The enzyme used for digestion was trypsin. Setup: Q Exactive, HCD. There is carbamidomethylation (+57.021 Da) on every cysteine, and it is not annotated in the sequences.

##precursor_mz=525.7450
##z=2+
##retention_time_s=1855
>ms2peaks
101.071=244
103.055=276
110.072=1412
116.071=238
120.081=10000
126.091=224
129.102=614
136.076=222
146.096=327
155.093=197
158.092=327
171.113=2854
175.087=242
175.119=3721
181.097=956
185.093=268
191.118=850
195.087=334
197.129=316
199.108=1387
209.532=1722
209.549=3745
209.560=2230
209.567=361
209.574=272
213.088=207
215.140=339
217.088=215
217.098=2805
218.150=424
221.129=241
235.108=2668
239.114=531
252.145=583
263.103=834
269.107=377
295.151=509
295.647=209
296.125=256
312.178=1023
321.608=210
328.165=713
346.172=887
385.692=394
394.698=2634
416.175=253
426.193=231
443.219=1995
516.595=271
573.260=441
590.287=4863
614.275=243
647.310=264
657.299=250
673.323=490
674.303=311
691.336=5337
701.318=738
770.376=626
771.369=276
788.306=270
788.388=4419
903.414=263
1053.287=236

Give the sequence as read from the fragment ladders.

Precursor m/z 525.7450, charge 2+, neutral mass 1049.475 Da.

y ladder as read from the C-terminus, with water plus a proton (19.018) as the base:
y1 175.119: +156.101 = R
y2 312.178: +137.059 = H
y3 443.219: +131.041 = M
y4 590.287: +147.068 = F
y5 691.336: +101.049 = T
y6 788.388: +97.052 = P
y7 903.414: +115.026 = D
Mass difference, last y ion to MH+: 147.07 = F

Peptide match FDPTFMHR; calc. mass 1049.475 Da.

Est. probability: 0.99
Fragment matches: 120.08 is immonium F, 691.34 is y5, 590.29 is y4, 788.39 is y6, 175.12 is y1, 171.11 is int PT-CO, 235.11 is a2, 394.70 is y6++, 443.22 is y3, 110.07 is immonium H, 199.11 is int PT, 312.18 is y2, 181.10 is int PT-H2O, 346.17 is y5++, 263.10 is b2, 770.38 is y6-H2O, 295.15 is y2-NH3, 673.32 is y5-H2O, 573.26 is y4-NH3, 385.69 is y6-H2O++, 269.11 is int MH, 158.09 is y1-NH3, 674.30 is y5-NH3, 771.37 is y6-NH3, 185.09 is int DP-CO, 903.41 is y7, 416.18 is int FMH, 614.28 is int PTFMH, 426.19 is y3-NH3, 295.65 is y4++, 213.09 is int DP